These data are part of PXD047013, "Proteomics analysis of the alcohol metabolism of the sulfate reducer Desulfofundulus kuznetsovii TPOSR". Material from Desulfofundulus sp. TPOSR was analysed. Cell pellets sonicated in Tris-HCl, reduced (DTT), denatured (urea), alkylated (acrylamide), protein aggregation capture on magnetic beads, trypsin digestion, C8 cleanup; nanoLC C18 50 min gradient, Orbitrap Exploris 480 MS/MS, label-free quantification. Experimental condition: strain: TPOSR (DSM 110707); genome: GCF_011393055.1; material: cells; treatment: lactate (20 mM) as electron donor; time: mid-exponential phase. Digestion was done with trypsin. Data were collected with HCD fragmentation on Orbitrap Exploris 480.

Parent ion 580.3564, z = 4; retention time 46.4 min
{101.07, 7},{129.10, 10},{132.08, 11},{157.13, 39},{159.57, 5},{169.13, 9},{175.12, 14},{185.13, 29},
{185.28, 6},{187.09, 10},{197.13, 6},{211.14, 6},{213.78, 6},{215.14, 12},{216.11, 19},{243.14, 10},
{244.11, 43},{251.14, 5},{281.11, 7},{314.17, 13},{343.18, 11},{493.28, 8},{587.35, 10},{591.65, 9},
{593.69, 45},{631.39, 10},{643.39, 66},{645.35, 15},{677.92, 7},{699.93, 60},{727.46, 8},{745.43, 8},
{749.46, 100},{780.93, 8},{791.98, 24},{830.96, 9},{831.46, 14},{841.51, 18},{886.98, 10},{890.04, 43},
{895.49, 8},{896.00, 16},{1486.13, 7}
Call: ALEIIPVEVVVRNIAAGSLAKR
Reliability: strong, 90%
Also possible: none found
Chemical formula: C104H184N30O29; Calculated mass: 2317.3846 Da; Share of listed intensity explained: 32%; Bonds covered: 9 of 21; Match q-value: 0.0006; Precursor neutral mass: 2317.396 Da
Assignments: 157.13 -> a2, 175.12 -> y1, 185.13 -> b2, 314.17 -> b3, 593.69 -> y17+++, 631.39 -> y6, 677.92 -> y13++, 727.46 -> y14++, 791.98 -> y15++, 841.51 -> y16++, 890.04 -> y17++